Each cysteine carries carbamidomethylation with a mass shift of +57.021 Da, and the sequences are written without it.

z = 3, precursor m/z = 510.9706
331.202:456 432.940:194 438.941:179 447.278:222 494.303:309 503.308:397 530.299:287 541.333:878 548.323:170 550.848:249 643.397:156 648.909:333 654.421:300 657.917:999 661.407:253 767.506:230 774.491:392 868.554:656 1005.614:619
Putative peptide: SEPVIHTLLPLSPK (0.99)
PTMs: none
Theoretical neutral mass: 1529.8817 Da
Error: +5.4 ppm
Share of listed intensity explained: 83%
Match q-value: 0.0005
Observed mass: 1529.890 Da
Residues whose order the peaks leave open: S1-E2, P3-I5, P10-L11, S12-K14
Peak labels: y12^2 at 657.92; y5 at 541.33; y8 at 868.55; y9 at 1005.61; y3 at 331.20; y9^2 at 503.31; y12-H2O^2 at 648.91; y9-H2O^2 at 494.30; y6 at 654.42; int(PVIHTL) at 661.41; y10-H2O^2 at 550.85; y7 at 767.51; y12^3 at 438.94; int(PVIHT) at 548.32

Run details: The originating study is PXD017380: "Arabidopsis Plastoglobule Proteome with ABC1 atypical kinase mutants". Organism of origin: Arabidopsis thaliana. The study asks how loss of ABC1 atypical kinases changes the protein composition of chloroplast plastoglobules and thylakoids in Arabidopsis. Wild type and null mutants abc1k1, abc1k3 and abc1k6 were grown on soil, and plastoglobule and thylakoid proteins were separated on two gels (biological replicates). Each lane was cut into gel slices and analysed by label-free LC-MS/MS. Experimental condition: strain: Col-0; time: 2.5 weeks growth; medium: soil, 16 hour photoperiod. The sample was digested using trypsin. Acquisition was done on Q Exactive.